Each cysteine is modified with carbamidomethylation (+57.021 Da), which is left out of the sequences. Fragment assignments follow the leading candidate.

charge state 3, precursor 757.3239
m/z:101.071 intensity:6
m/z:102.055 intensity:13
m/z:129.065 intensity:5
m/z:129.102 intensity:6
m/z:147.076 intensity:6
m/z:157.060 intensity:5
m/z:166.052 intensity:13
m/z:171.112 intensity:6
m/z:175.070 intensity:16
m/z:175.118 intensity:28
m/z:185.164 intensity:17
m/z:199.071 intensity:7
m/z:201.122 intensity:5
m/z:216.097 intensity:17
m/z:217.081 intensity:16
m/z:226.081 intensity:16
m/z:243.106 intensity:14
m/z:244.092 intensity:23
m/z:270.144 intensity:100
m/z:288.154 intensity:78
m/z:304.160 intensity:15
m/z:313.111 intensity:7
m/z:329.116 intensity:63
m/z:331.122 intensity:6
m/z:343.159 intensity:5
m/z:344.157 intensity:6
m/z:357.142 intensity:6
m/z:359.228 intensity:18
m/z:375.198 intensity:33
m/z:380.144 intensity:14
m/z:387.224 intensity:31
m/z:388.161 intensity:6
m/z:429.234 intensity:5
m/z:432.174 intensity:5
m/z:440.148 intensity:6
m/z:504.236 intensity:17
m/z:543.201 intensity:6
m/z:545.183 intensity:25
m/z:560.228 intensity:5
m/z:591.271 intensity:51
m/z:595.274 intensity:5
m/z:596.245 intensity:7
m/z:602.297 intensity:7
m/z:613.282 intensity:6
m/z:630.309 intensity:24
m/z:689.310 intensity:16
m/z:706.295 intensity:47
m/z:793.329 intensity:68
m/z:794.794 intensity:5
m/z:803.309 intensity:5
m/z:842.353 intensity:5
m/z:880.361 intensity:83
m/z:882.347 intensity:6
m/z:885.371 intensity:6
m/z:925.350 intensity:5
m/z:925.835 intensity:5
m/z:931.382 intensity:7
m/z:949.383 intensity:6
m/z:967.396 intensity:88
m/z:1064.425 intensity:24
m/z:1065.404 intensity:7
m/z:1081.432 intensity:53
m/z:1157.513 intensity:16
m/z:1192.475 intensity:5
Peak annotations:
- y1, 175.12
- y2, 304.16
- y3, 375.20
- y4, 504.24
- y5, 591.27
- y6, 706.30
- y7, 793.33
- y8, 880.36
- y9, 967.40
- y10, 1081.43
- b2, 175.07
- b3, 288.15
- b4, 387.22
- b6, 630.31
- y7-H2O++, 388.16
- y8-NH3++, 432.17
- y9-H2O, 949.38
- y10-NH3, 1064.43
- y11-NH3, 1192.48
- y11-H2O++, 596.25
- b2-H2O, 157.06
- b3-H2O, 270.14
- b6-NH3, 613.28
- a2, 147.08
- a4, 359.23
- int(ES-H2O), 199.07
- int(SL), 201.12
- int(TN), 216.10
- int(ES), 217.08
- int(NE-H2O), 226.08
- int(NQ), 243.11
- int(NE), 244.09
- int(NES-H2O), 313.11
- int(NES), 331.12
- int(VNE), 343.16
- int(TNQ), 344.16
- Q immonium, 101.07
- E immonium, 102.06
Possible peptides: {"SSLVNESETNQNSSSDSEAER": 0.99}
Mods: none; Monoisotopic mass: 2268.9578 Da; Explained intensity: 78%; Source protein: Transcription factor 7-like 2 (TCF7L2, Q9NQB0); Residues: 46-66; Protein's organism: Homo sapiens; Observed mass: 2268.950 Da

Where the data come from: organism=Homo sapiens. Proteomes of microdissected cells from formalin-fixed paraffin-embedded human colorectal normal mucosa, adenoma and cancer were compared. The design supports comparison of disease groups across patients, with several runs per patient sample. Sample conditions: material: colorectal tissue, microdissected cells (FFPE); clinical group: adenoma. Protein digestion was performed with trypsin. Spectra were acquired by HCD fragmentation.